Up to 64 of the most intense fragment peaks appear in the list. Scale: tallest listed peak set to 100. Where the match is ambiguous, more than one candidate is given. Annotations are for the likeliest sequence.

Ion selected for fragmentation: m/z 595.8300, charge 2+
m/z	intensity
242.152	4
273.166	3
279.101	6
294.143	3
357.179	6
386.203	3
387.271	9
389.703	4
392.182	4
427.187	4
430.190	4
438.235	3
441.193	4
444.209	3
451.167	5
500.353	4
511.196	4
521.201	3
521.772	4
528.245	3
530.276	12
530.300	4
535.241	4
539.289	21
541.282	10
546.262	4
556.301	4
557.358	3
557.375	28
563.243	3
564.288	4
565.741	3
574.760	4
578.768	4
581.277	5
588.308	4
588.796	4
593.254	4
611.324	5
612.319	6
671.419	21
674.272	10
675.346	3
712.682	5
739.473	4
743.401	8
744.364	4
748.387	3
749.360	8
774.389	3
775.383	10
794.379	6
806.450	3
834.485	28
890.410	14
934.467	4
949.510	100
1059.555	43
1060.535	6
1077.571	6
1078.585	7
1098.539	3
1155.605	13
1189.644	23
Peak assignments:
387.271 y(3)+
500.353 y(4)+
557.375 y(5)+
671.419 y(6)+
834.485 y(7)+
949.510 y(8)+
1077.571 y(9)+
539.289 y(9)++
242.152 b(2)+
357.179 b(3)+
1059.555 y(9)-H2O+
1060.535 y(9)-NH3+
530.276 y(9)-H2O++
674.272 b(6)-NH3+
521.201 int. QDYN
Candidate: IQDYNGIVIR
Confidence: 99%
Other possibilities: none close
Mods: none | Elemental formula: C53H87N15O16 | Theoretical neutral mass: 1189.6455 Da | Precursor error: -0.1 ppm | Intensity explained: 54% | Neutral mass: 1189.645 Da

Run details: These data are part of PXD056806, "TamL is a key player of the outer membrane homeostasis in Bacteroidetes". Source organism: Flavobacterium johnsoniae. The sample: medium: CYE medium. Proteins were cut into peptides with trypsin. The measurements were made on timsTOF Pro.